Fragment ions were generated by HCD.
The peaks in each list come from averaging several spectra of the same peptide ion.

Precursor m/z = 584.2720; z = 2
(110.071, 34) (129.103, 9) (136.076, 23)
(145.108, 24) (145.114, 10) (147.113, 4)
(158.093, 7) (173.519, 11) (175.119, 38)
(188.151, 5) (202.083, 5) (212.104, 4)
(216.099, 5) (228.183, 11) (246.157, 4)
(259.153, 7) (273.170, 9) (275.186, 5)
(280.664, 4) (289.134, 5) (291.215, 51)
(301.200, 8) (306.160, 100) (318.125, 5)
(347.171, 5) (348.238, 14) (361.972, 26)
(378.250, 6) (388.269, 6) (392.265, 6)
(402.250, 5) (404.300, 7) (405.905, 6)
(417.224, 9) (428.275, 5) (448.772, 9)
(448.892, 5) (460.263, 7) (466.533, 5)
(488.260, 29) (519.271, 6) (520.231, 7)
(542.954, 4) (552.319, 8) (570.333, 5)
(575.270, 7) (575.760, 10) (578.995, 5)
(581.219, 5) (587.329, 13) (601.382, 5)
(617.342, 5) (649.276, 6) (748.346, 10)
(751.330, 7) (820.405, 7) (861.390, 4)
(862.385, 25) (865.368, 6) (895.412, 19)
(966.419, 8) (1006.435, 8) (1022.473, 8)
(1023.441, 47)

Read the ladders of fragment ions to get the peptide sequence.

Precursor record: m/z 584.2720 | charge 2+ | neutral mass 1166.529 Da.

y series read C-terminus first; origin at water plus a proton (19.018):
y1 175.119: +156.101 = R
y2 306.160: +131.041 = M
y 581.219: +275.059 = an unresolved gap
y 751.330: +170.111 = a gap that could be A + V, or G + L/I
y 865.368: +114.038 = N
y 966.419: +101.051 = T
From: last y ion; to: whole peptide (MH+); difference: 201.12 = G with the terminal +144.10

b-ion ladder, read starting at the N-terminus, from a single proton (1.007):
b 417.224: +416.217 = an unresolved gap
b 488.260: +71.036 = A
b 587.329: +99.069 = V
b 862.385: +275.056 = an unresolved gap
Last b ion to whole peptide (MH+, less water): 287.14 = a gap that could be M + R, or T + W

That gives [iTRAQ4plex]-GTNAV[275.056 Da]MR; these steps do not settle the rest.

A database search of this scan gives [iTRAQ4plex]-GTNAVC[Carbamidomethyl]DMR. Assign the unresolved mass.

C[Carbamidomethyl]D weighs 275.058, for the gap of 275.056.
The whole peptide comes to 1166.529 Da, against 1166.529 measured.

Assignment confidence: secure
Marked peaks: 175.119: y1, 306.160: y2, 581.219: y4, 751.330: y6, 865.368: y7, 966.419: y8, 417.224: b3, 488.260: b4, 587.329: b5, 862.385: b7, 158.093: y1-17, 289.134: y2-17, 275.186: a2, 460.263: a4, 575.270: precursor-18^2+, 575.760: precursor-17^2+, 145.108: tag ion